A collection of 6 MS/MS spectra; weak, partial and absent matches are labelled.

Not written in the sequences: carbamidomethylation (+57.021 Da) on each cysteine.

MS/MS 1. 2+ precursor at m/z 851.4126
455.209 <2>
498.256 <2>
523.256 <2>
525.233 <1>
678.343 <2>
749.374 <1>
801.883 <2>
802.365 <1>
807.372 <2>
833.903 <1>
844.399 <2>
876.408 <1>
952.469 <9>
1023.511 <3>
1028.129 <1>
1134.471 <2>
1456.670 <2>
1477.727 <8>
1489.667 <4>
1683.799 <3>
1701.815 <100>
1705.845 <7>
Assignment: VINQILTEMDGMSTK plus a sodium ion in place of a proton (+21.982 Da), site not determined
Probability correct: 0.40
Could also be: another sequence or form, probability 0.60
Peak assignments: 523.26 = y5, 801.88 = y14^2, 1134.47 = y10, 1489.67 = y13, 1701.82 = prec

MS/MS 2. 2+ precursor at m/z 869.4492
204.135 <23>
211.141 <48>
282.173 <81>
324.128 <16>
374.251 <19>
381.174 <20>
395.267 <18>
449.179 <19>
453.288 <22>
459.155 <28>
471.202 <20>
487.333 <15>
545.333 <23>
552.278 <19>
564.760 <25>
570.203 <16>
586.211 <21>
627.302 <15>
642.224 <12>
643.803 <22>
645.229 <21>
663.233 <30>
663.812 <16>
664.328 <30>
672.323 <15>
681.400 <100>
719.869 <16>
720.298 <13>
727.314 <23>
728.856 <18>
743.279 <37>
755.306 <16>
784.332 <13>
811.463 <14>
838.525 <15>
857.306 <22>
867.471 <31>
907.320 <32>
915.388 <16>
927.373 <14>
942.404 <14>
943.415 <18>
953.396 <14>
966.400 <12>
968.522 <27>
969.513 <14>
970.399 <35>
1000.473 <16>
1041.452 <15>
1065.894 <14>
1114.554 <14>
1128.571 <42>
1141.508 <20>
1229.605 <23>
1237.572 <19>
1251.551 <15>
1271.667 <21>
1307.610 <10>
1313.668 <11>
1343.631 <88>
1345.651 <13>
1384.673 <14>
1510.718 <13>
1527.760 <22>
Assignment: (+26.02)-ALALGGTCTGEHGIGLGK
Probability correct: 0.85
Could also be: another sequence or form, probability 0.15
PTMs: an acetaldehyde adduct on the N-terminus | Calculated monoisotopic mass: 1736.8880 Da | Mass error: -2.4 ppm
Peak assignments: 204.14 = y2, 211.14 = b2, 395.27 = b4, 487.33 = y5, 643.80 = y13^2, 663.81 = y14-NH3^2, 672.32 = y14^2, 681.40 = y7, 719.87 = y15-H2O^2, 728.86 = y15^2, 867.47 = y9, 968.52 = y10, 1229.61 = y12, 1343.63 = y14, 1510.72 = y16-NH3, 1527.76 = y16

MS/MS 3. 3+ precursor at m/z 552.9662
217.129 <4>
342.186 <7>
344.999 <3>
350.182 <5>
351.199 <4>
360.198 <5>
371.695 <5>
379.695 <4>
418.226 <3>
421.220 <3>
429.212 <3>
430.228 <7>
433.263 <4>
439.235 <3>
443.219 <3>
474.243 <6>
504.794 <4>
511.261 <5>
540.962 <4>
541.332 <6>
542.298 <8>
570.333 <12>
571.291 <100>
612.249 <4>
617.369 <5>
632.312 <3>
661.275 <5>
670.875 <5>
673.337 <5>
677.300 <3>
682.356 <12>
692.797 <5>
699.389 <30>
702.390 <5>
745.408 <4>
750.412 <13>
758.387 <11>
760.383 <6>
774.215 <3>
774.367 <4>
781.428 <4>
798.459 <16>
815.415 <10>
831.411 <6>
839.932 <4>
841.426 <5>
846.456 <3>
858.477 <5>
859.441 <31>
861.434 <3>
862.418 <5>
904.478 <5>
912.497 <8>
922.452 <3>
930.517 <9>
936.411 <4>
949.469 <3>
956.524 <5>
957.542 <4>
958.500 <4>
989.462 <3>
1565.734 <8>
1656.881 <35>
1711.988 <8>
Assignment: M(+15.99)LIT(-18.01)IMGTVKPNANR
Probability correct: 0.85
Could also be: another sequence or form, probability 0.15
PTMs: oxidation on M1 and dehydration on T4 | Calculated monoisotopic mass: 1655.8851 Da | Mass error: -5.0 ppm
Peak assignments: 342.19 = y3-H2O, 360.20 = y3, 439.24 = b4-H2O, 474.24 = y4, 570.33 = b5, 571.29 = y5, 682.36 = y6-NH3, 699.39 = y6, 758.39 = b7, 781.43 = y7-NH3, 798.46 = y7, 841.43 = b8-H2O, 859.44 = b8, 930.52 = a9, 956.52 = y9, 958.50 = b9, 1656.88 = prec

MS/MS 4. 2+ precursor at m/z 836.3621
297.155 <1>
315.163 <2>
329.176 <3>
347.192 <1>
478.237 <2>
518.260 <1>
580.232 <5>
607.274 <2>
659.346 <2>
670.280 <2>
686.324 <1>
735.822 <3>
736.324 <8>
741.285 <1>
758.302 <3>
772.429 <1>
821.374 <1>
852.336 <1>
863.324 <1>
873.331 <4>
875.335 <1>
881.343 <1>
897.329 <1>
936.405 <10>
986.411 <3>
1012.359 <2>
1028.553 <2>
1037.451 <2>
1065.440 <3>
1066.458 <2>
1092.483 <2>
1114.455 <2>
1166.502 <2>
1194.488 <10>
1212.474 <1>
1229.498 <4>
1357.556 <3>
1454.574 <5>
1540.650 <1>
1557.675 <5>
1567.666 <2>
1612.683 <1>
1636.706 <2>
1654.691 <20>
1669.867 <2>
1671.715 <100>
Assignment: NSLQDQLDEEMEAK and a sodium ion in place of a proton (+21.982 Da), position not fixed by the fragments
Probability correct: 0.90
Peak assignments: 297.16 = b3-H2O, 315.16 = b3, 347.19 = y3, 478.24 = y4, 607.27 = y5, 670.28 = y11-H2O^2, 735.82 = y12^2, 736.32 = y6, 873.33 = y7, 936.41 = b8, 986.41 = y8, 1037.45 = a9, 1065.44 = b9, 1166.50 = a10, 1194.49 = b10, 1212.47 = y10-NH3, 1229.50 = y10, 1357.56 = y11, 1454.57 = b12, 1540.65 = y13-NH3, 1557.68 = y13, 1671.72 = prec

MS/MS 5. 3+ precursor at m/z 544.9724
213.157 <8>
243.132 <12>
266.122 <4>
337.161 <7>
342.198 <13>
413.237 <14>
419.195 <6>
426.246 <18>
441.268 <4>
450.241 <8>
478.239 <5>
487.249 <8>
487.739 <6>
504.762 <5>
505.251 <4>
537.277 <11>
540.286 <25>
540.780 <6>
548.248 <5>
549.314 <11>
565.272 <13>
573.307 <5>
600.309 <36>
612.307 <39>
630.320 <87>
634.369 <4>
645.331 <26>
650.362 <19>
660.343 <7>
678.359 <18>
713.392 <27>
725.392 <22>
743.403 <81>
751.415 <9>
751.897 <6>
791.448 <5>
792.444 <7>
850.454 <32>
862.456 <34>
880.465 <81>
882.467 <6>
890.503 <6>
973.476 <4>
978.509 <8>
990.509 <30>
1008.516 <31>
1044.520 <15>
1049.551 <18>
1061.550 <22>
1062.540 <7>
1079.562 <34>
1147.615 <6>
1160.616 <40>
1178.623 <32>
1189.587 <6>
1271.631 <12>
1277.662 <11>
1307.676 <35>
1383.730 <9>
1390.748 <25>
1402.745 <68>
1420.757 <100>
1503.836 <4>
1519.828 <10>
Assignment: LVLEVAQHLGEST(-18.01)VR
Probability correct: 0.50
Could also be: LVLEVAQHLGES(-18.01)TVR, probability 0.35; another sequence or form, probability 0.15
Same sequence; the site is what is uncertain.
Peak assignments, taking the likeliest candidate: 213.16 = b2, 243.13 = internal LE, 337.16 = internal AQH, 413.24 = internal LEVA, 426.25 = y4-H2O, 441.27 = internal VLEV, 504.76 = y9^2, 540.29 = y10^2, 573.31 = y5, 612.31 = y6-H2O, 630.32 = y6, 645.33 = y12-H2O^2, 725.39 = y7-H2O, 743.40 = y7, 751.42 = y14-H2O^2, 751.90 = y14-NH3^2, 862.46 = y8-H2O, 880.47 = y8, 890.50 = b8, 990.51 = y9-H2O, 1008.52 = y9, 1061.55 = y10-H2O, 1062.54 = y10-NH3, 1079.56 = y10, 1160.62 = y11-H2O, 1178.62 = y11, 1307.68 = y12, 1402.75 = y13-H2O, 1420.76 = y13, 1519.83 = y14

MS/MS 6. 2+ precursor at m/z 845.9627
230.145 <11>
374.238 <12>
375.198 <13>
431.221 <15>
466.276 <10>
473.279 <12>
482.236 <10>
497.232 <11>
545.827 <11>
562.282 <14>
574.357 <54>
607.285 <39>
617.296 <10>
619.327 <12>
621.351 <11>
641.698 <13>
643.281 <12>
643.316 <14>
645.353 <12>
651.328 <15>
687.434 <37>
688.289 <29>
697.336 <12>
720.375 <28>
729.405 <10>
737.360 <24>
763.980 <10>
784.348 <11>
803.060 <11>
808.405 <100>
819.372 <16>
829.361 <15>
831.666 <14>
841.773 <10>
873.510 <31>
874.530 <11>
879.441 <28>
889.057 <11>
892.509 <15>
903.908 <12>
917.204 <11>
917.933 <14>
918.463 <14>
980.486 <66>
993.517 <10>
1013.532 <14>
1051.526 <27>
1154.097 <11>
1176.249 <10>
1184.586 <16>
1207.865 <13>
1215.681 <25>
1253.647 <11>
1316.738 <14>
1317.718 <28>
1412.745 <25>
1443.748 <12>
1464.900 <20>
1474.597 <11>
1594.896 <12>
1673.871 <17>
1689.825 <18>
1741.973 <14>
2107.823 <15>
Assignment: IFNTNN(+0.98)LWISLGAVK
Probability correct: 0.50
Could also be: IFNTN(+0.98)NLWISLGAVK, probability 0.35; another sequence or form, probability 0.15
Same sequence; the site is what is uncertain.
Peak assignments, taking the likeliest candidate: 374.24 = y4, 375.20 = b3, 574.36 = y6, 687.43 = y7, 688.29 = b6-NH3, 873.51 = y8, 1215.68 = y11, 1316.74 = y12, 1412.75 = y13-H2O

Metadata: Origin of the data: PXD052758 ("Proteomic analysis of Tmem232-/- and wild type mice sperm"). This one is from Mus musculus. Proteolysis was carried out with trypsin. The instrument was timsTOF Pro. Fragments with a clear isotope pattern were recalculated as singly charged ions.